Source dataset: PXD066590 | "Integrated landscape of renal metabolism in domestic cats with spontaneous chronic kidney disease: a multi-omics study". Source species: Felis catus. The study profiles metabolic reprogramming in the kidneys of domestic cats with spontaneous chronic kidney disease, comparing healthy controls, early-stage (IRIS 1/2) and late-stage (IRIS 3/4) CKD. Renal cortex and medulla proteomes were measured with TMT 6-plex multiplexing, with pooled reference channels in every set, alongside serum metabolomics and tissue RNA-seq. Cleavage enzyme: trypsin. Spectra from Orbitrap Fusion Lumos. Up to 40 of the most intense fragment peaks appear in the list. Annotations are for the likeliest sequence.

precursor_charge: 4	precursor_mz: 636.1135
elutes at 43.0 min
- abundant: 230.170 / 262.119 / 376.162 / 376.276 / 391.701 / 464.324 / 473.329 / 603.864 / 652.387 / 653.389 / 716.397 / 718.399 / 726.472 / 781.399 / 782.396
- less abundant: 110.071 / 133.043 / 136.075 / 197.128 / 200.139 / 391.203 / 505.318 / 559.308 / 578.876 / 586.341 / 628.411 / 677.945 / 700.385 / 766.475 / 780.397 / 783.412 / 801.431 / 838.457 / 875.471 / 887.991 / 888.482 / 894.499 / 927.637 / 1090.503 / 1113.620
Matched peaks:
376.276: y1+
473.329: y2+
927.637: y4+
464.324: y4++
578.876: y6++
628.411: y7++
677.945: y8++
726.472: y9++
586.341: b3+
700.385: b4+
801.431: b5+
1090.503: b7+
133.043: immonium C(cam)
230.170: whole tag
Proposed peptide: [TMT6plex]-ELNNTC[Carbamidomethyl]EPVVTQPK[TMT6plex]PK[TMT6plex]
ID confidence: 0.99
Chemical formula: C103[13C]12H192N25[15N]3O33S | Monoisotopic mass: 2540.4241 Da | Error: +0.3 ppm | Matched intensity: 36% | Protein match: Heat shock protein 105 kDa (HSPA4L, A0ABI7YCK3) | Residues: 813-828 | Measured neutral mass: 2540.425 Da